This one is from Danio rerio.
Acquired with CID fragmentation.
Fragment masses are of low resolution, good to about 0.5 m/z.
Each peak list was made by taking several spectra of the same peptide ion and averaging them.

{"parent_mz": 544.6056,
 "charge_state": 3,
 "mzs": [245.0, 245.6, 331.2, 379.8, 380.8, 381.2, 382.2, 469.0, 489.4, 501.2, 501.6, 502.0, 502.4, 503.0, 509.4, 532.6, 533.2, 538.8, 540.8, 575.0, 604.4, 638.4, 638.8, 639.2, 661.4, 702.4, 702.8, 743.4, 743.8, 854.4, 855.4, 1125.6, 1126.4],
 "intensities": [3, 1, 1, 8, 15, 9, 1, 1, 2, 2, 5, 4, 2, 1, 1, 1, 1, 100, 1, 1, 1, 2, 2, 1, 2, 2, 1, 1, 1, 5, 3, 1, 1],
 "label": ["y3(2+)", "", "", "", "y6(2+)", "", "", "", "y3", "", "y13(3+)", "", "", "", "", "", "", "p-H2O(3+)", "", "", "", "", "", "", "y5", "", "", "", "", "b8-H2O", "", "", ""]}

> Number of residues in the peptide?
It contains 14 residues.

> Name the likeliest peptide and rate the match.
EVKEEAADVGDWRK, secure, 99%

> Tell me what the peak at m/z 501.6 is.
The peak at m/z 501.6 belongs to y13(3+), i.e. the last 13 residues (VKEEAADVGDWRK), charge 3+.